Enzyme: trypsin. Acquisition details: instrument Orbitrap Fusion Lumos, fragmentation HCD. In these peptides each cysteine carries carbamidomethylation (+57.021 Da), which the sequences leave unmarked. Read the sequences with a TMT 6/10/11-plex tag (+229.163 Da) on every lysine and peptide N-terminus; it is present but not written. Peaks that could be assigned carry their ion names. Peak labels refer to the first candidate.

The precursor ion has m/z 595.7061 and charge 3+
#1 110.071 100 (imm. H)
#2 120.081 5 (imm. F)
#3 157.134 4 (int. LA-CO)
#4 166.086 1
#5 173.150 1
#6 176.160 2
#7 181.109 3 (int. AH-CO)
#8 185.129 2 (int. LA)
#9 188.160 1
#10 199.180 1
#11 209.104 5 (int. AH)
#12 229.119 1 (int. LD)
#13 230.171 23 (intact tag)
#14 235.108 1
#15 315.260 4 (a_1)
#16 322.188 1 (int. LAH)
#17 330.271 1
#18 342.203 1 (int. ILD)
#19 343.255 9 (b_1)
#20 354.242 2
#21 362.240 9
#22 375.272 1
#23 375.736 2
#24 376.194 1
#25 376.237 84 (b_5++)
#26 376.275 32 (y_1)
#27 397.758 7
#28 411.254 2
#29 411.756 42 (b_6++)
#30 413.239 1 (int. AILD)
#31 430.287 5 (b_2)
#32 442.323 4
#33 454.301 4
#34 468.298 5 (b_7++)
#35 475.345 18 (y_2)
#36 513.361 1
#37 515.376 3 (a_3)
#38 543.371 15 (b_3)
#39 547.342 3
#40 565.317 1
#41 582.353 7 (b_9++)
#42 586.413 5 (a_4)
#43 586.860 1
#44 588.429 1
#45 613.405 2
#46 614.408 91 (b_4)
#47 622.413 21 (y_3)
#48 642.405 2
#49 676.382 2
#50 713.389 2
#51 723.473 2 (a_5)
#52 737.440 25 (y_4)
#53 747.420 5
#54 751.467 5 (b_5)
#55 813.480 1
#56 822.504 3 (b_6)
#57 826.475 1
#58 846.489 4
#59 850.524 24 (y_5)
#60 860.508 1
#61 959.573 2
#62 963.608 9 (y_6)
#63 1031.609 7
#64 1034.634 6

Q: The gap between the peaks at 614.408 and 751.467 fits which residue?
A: Observed difference: 137.059. Matching residue: histidine (H). Residue mass: 137.059.

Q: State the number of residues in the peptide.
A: The peptide has 12 residues.

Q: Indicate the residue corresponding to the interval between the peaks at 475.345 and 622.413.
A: The spacing of 147.068 matches phenylalanine (F), whose residue mass is 147.068.

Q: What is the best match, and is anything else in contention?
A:
1. LSLAHAILDFVK - very strong, 99%
Probably mixed in: LVAEGNK/2 at m/z 594.87, with 442.32 -> b_2, 513.36 -> b_3, 547.34 -> y_3, 642.41 -> b_4, 676.38 -> y_4, 747.42 -> y_5, 846.49 -> y_6